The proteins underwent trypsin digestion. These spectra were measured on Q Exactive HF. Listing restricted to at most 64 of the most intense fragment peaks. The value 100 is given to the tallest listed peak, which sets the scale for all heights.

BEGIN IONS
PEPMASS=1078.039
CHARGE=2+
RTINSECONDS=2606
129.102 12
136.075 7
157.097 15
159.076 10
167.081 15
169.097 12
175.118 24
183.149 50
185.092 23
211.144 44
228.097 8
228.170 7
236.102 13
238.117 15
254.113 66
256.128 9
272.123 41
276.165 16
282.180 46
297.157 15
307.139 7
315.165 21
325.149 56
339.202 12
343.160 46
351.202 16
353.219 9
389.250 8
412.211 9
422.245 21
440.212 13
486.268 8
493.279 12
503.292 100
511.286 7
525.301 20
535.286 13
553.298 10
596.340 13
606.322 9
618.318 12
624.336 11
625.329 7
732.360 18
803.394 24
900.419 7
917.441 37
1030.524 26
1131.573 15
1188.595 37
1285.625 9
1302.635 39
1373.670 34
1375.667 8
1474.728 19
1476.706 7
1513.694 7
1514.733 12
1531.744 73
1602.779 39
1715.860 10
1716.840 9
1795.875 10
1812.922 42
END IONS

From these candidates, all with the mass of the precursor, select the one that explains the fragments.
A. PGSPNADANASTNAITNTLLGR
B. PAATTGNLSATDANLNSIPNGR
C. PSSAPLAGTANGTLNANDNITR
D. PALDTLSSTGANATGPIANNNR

Option C, PSSAPLAGTANGTLNANDNITR. b and y ions matched to peaks: 1 for A, 3 for B, 24 for C and 3 for D.

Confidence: high
Assignments:
ion	m/z
y(1)	175.12
y(2)	276.17
y(3)	389.25
y(4)	503.29
y(5)	618.32
y(6)	732.36
y(7)	803.39
y(8)	917.44
y(9)	1030.52
y(10)	1131.57
y(11)	1188.60
y(12)	1302.64
y(13)	1373.67
y(14)	1474.73
y(15)	1531.74
y(16)	1602.78
y(17)	1715.86
y(18)	1812.92
b(2)	185.09
b(3)	272.12
b(4)	343.16
b(5)	440.21
b(6)	553.30
b(7)	624.34
y(4)-NH3	486.27
y(8)-NH3	900.42
y(18)-NH3	1795.88
b(2)-H2O	167.08
b(3)-H2O	254.11
b(4)-H2O	325.15
b(6)-H2O	535.29
b(7)-H2O	606.32
a(2)	157.10
a(4)	315.17
a(6)	525.30
a(7)	596.34
SA internal	159.08
AP internal	169.10
PL-CO internal	183.15
PL internal	211.14
SAP-H2O internal	238.12
SAP internal	256.13
APL internal	282.18
PLAG internal	339.20
APLA internal	353.22
PLAGTA internal	511.29